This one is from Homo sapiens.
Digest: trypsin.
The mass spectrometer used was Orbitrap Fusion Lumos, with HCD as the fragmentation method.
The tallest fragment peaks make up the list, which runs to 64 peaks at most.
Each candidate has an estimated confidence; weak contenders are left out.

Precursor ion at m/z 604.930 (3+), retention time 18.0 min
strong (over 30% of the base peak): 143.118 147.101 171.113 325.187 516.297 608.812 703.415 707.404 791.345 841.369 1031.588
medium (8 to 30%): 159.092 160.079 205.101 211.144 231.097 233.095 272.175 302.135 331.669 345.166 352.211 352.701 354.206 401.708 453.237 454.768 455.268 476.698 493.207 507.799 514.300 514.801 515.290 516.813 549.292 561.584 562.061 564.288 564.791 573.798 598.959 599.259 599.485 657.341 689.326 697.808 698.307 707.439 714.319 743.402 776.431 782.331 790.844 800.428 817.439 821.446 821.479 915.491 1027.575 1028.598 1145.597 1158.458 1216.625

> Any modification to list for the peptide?
Yes, it is modified: carbamidomethylation on C7, carbamidomethylation on C10, carbamidomethylation on C13 and a SILAC label on K14.

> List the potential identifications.
MTWHVHC[Carbamidomethyl]FTC[Carbamidomethyl]AAC[Carbamidomethyl]K[Label:2H(4)] (confidence 0.99)

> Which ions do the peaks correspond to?
  453.24 y4
  714.32 y6
  697.81 y11(2+)
  790.84 y12(2+)
  841.37 y13(2+)
  233.10 b2
  476.70 b7(2+)
  782.33 y12-NH3(2+)
  205.10 a2
  599.26 prec-NH3(3+)
  159.09 W immonium
  698.31 y11(2+) 13C
  791.35 y12(2+) 13C

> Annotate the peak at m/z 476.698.
m/z 476.698 = b7(2+); the first 7 residues (MTWHVHC), charge 2+.

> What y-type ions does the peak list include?
y4, y6, y11, y12 and y13.

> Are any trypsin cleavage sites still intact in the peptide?
No missed sites.

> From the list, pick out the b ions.
b2 and b7.